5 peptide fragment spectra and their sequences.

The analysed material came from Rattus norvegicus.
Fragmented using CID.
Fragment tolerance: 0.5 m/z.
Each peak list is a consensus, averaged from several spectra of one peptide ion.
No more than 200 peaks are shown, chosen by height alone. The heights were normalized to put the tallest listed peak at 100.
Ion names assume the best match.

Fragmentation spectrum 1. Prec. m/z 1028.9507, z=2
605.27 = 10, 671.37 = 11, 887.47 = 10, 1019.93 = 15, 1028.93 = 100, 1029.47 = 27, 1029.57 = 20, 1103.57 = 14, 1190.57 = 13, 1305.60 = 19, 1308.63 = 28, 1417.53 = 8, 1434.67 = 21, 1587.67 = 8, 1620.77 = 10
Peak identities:
ion	m/z
y6	671.37
y8	887.47
y10	1103.57
y11	1190.57
y12	1305.60
y13	1434.67
y15	1620.77
b15	1587.67
y13-NH3	1417.53
b6-H2O	605.27
p-H2O²⁺	1019.93
Putative peptide: ASYDSVEDSSESENSPVVR (prob. 90%)
Protein's organism: Rattus norvegicus | Residues whose order the peaks leave open: A1-D4, S5-V6, S10-E11, S12-E13, N14-S15, P16-R19

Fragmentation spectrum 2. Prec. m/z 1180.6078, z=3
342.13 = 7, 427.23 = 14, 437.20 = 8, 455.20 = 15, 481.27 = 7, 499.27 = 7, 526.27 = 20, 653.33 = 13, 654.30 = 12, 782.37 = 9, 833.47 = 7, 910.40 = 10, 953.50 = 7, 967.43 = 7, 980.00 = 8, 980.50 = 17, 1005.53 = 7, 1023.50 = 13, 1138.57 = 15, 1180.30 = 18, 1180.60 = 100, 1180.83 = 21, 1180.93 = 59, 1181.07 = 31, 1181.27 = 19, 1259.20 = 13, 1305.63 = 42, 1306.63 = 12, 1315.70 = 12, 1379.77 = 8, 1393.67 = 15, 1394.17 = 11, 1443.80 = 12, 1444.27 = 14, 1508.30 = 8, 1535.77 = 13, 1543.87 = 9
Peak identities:
ion	m/z
y15²⁺	953.50
y18²⁺	1138.57
y20²⁺	1259.20
y21²⁺	1315.70
y22²⁺	1379.77
y23²⁺	1443.80
b3	342.13
b4	455.20
b5	526.27
b7	782.37
b8	910.40
b9	1023.50
b12	1393.67
b4-H2O	437.20
a4	427.23
Putative peptide: Q[Gln->pyro-Glu]ETLAQQQLQLEQIQQLQQQLHQQLEEQK (prob. 90%)
Protein's organism: Rattus norvegicus | Residues whose order the peaks leave open: Q1-T3, Q10-L11, Q13-I14, Q15-K29

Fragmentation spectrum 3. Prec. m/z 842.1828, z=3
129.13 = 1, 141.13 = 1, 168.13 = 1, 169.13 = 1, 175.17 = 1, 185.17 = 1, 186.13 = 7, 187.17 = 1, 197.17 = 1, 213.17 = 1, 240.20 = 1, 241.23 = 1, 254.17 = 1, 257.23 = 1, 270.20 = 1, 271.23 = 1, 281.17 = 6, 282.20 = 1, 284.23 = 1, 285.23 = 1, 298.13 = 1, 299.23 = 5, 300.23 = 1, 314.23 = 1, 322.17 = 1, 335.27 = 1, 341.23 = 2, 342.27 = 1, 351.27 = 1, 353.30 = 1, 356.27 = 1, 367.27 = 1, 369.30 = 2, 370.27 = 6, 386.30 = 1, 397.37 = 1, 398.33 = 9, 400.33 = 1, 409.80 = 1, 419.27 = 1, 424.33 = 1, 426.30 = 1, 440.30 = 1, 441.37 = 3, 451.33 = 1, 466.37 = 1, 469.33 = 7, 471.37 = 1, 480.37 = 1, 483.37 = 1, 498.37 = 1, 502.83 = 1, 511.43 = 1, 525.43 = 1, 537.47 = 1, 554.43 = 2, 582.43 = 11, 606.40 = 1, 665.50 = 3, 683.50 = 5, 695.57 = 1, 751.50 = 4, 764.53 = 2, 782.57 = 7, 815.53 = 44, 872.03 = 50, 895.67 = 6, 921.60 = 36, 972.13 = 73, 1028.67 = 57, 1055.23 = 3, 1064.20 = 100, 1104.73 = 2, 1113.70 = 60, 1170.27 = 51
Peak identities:
ion	m/z
y13²⁺	751.50
y15²⁺	815.53
y16²⁺	872.03
y17²⁺	921.60
y18²⁺	972.13
y19²⁺	1028.67
y20²⁺	1064.20
y21²⁺	1113.70
y22²⁺	1170.27
b2	186.13
b3	299.23
b4	398.33
b5	469.33
b6	582.43
b7	683.50
b8	782.57
b9	895.67
y20-H2O²⁺	1055.23
b3-H2O	281.17
b7-H2O	665.50
b8-H2O	764.53
a4	370.27
a5	441.37
a6	554.43
Putative peptide: GKLVALTVLGASLALLGERLLNFR (prob. 90%)
Protein's organism: Rattus norvegicus | Residues whose order the peaks leave open: G1-K2, G10-A11, S12-R24

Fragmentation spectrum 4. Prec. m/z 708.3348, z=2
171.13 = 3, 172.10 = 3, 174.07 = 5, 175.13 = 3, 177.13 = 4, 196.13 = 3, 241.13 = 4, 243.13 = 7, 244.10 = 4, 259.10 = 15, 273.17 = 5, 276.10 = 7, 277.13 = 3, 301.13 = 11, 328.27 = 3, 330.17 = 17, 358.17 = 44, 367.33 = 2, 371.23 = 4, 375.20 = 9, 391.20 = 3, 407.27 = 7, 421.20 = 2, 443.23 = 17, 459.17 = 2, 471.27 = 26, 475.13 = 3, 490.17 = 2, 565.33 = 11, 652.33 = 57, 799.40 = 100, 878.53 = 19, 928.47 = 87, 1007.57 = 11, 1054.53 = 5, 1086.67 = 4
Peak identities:
ion	m/z
y1	175.13
y4	565.33
y5	652.33
y6	799.40
y7	928.47
b2	276.10
b3	375.20
y6-H2O²⁺	391.20
b2-NH3	259.10
b3-NH3	358.17
b4-NH3	471.27
Putative peptide: QM[Oxidation]VLEFSENFR (prob. 99%)
Residues whose order the peaks leave open: Q1-M2, E8-F10

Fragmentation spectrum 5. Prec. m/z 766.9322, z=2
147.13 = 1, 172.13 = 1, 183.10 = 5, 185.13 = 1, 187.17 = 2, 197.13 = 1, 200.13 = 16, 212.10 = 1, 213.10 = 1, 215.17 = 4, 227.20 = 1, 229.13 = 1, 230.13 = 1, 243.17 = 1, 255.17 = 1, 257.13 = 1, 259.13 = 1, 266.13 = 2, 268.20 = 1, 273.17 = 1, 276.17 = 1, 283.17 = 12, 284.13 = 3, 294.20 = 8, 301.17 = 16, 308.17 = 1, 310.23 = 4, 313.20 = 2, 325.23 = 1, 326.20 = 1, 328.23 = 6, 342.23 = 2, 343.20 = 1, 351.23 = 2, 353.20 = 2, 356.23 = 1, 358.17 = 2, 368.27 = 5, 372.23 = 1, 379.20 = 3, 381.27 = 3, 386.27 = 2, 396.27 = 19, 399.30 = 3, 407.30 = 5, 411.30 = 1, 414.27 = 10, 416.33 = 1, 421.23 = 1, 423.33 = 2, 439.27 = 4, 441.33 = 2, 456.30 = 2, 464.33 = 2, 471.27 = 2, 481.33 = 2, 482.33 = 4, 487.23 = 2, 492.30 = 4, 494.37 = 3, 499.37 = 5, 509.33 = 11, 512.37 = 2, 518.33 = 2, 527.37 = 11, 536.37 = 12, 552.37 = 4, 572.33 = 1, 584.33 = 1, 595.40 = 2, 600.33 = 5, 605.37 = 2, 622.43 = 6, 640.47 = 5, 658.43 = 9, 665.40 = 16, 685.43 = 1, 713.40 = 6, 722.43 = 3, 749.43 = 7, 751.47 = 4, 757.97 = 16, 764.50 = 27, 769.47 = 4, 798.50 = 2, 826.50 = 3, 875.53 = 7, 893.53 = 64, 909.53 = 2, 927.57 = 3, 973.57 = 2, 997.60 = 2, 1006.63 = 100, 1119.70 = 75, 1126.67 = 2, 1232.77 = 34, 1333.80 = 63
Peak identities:
ion	m/z
y2	294.20
y3	407.30
y4	536.37
y5	665.40
y6	764.50
y7	893.53
y8	1006.63
y9	1119.70
y10	1232.77
y11	1333.80
b2	200.13
b3	301.17
b4	414.27
b5	527.37
b6	640.47
b7	769.47
b9	997.60
b10	1126.67
y7-H2O	875.53
y11-H2O²⁺	658.43
b2-NH3	183.10
b3-H2O	283.17
b4-H2O	396.27
b5-H2O	509.33
b6-H2O	622.43
b7-H2O	751.47
a4	386.27
a5	499.37
p-H2O²⁺	757.97
Putative peptide: AQTLLLEVEEIFK (prob. 99%)
Protein's organism: Rattus norvegicus | Residues whose order the peaks leave open: A1-Q2, F12-K13